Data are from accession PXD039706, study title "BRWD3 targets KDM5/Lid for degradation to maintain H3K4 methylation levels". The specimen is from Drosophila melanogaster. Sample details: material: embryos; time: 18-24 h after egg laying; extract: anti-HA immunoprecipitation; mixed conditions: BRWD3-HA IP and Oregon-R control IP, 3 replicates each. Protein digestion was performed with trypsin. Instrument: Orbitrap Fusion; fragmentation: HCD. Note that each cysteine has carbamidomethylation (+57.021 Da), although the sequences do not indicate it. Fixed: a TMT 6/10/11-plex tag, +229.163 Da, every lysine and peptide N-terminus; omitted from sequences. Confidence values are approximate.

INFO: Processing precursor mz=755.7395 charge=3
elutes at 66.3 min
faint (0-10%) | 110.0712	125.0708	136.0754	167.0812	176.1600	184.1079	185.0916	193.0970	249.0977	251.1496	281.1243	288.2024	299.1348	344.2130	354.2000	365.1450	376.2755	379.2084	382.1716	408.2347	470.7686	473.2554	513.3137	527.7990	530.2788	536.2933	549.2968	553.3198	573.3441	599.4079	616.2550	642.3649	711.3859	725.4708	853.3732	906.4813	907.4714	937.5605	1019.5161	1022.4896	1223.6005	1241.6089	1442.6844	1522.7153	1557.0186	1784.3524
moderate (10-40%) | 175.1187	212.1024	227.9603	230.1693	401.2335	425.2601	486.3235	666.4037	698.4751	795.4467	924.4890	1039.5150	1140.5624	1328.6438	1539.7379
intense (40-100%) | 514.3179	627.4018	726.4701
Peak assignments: 175.1187 y1 +R, 288.2024 y2 +L, 425.2601 y3 +H, 553.3198 y4 +Q, 666.4037 y5 +L, 795.4467 y6 +E, 924.4890 y7 +E, 1039.5150 y8 +D, 1140.5624 y9 +T, 1241.6089 y10 +T, 1328.6438 y11 +S, 1442.6844 y12 +N, 1539.7379 y13 +P, 344.2130 b1 +N, 401.2335 b2 +G, 514.3179 b3 +L, 627.4018 b4 +L, 726.4701 b5 +V, 937.5605 b7 +PN, 408.2347 y3-NH3, 536.2933 y4-NH3, 906.4813 y7-H2O, 1022.4896 y8-NH3, 1223.6005 y10-H2O, 1522.7153 y13-NH3, 486.3235 a3, 599.4079 a4, 698.4751 a5, 184.1079 int PN-CO, 212.1024 int PN, 251.1496 int HL, 281.1243 int PNS-H2O, 299.1348 int PNS, 379.2084 int LQH, 616.2550 int PNSTTD, 110.0712 immonium H, 230.1693 cleaved tag
Putative peptide: NGLLVPNSTTDEELQHLR [firm, 99%]
PTMs: only the fixed ones | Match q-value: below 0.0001 | Protein: Eukaryotic translation initiation factor 6 (eIF6, P56538) | Residues: 68-85 | Species: Drosophila melanogaster | Measured neutral mass: 2264.197 Da